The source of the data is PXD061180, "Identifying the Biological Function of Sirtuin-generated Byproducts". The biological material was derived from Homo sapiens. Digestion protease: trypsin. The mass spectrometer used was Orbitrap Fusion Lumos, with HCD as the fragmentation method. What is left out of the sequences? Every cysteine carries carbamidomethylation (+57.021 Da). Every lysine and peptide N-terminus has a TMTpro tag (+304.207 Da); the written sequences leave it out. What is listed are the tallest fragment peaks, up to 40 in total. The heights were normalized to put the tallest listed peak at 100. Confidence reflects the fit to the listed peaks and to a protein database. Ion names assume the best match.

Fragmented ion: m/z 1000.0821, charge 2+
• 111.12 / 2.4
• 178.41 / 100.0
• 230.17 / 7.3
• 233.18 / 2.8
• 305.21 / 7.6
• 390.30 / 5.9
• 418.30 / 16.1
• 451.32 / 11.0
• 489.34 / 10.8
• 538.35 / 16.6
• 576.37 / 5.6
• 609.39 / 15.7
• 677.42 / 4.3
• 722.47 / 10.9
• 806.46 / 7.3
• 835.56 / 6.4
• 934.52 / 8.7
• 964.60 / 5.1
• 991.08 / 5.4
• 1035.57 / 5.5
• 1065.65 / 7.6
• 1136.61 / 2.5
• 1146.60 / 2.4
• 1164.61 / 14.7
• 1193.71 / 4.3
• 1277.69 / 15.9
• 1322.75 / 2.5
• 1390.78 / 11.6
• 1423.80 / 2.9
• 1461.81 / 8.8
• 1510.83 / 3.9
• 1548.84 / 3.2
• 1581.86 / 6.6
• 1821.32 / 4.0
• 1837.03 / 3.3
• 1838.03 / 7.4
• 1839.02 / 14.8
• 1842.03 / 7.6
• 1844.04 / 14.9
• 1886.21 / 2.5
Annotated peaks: {"y2": 538.35, "b1": 418.30, "b9": 1277.69, "y3": 609.39, "b8": 1164.61, "b10": 1390.78, "y1": 451.32, "y4": 722.47, "b2": 489.34, "b11": 1461.81, "b6": 934.52, "whole tag": 305.21, "y7": 1065.65, "b5": 806.46, "y12": 1581.86, "y5": 835.56, "a1": 390.30, "b3": 576.37, "b7": 1035.57, "precursor-H2O 2+": 991.08, "y6": 964.60, "b4": 677.42, "y8": 1193.71, "y11": 1510.83, "b12": 1548.84, "y10": 1423.80, "a8": 1136.61, "y9": 1322.75, "b8-H2O": 1146.60}
Peptide matches:
* LASTEQTELLASK	firm
Mods: only the fixed ones; Error: +0.1 ppm; Measured neutral mass: 1998.150 Da; Order taken from the database: none